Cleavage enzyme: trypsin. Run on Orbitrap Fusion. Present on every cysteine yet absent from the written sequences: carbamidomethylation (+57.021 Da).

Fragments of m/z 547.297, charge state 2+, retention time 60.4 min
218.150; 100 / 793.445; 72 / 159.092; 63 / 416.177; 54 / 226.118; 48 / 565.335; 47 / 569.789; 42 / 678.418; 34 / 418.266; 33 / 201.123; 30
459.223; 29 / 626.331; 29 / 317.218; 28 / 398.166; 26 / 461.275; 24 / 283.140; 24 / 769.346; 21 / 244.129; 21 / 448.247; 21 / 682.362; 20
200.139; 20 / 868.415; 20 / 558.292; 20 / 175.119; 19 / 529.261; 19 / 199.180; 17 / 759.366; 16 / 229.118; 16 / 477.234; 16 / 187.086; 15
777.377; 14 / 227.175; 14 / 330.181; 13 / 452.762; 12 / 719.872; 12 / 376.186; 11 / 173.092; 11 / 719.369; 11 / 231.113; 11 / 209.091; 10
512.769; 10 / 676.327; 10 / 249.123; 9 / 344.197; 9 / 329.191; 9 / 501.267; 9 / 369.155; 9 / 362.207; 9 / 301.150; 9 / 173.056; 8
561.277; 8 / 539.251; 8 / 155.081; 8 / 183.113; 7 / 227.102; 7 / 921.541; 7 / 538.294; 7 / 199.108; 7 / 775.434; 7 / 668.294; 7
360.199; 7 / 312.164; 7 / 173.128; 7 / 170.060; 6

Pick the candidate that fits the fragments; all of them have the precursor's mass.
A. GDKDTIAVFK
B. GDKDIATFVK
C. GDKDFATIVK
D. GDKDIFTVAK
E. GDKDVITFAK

The answer is D. In terms of matched b and y ions, the counts are 7 for A, 9 for B, 7 for C, 14 for D and 8 for E.

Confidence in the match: 0.99
Explained peaks: 173.056 b2, 200.139 y2-H2O, 201.123 y2-NH3, 218.150 y2, 229.118 internal DI, 231.113 internal FT-H2O, 244.129 internal DK, 249.123 internal FT, 283.140 b3-H2O, 301.150 b3, 317.218 y3, 344.197 internal IFT-H2O, 362.207 internal IFT, 376.186 internal DIF, 398.166 b4-H2O, 416.177 b4, 418.266 y4, 452.762 y8-NH3++, 461.275 y8++, 477.234 internal DIFT, 501.267 a5, 529.261 b5, 538.294 precursor-H2O++, 565.335 y5, 676.327 b6, 678.418 y6, 759.366 b7-H2O, 775.434 y7-H2O, 777.377 b7, 793.445 y7, 921.541 y8